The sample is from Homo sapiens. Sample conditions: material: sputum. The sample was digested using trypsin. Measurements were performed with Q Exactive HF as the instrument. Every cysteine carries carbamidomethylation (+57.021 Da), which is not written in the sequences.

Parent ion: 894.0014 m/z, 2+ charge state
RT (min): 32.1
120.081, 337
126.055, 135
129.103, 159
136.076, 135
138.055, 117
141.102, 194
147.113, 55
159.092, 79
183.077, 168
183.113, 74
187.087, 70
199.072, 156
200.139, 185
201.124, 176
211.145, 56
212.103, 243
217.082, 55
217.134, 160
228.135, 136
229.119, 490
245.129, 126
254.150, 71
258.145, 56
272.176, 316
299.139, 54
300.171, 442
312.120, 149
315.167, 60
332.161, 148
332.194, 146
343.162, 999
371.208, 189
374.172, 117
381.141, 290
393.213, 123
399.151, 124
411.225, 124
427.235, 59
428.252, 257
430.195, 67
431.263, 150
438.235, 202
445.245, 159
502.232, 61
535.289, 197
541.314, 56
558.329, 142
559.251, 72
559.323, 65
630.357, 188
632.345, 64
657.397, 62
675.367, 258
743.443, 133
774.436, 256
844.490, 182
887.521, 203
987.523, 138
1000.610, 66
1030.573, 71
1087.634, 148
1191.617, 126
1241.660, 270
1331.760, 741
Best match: LDNIPFSLIVSQDVVK (99%)
Formula: C82H135N19O25 | Calculated monoisotopic mass: 1785.9877 Da | Matched intensity: 47% | Bonds covered: 9 of 15 | Protein: BPI fold-containing family B member 1 (BPIFB1, Q8TDL5) | Residues: 275-290 | Specificity: one end was not made by the enzyme | Order taken from the database: L1-D2, P5-F6, S11-V15
Peak labels: y1 (147.113); y6 (675.367); y7 (774.436); y8 (887.521); y9 (1000.610); y10 (1087.634); y12 (1331.760); b2 (229.119); b3 (343.162); y1-H2O (129.103); b4-H2O (438.235); b5-H2O (535.289); a2 (201.124); a3 (315.167); internal PFS (332.161); internal IVSQ (428.252); internal VSQD (430.195); internal IPFS (445.245); internal PFSLI (558.329); internal PFSLIV (657.397); immonium F (120.081)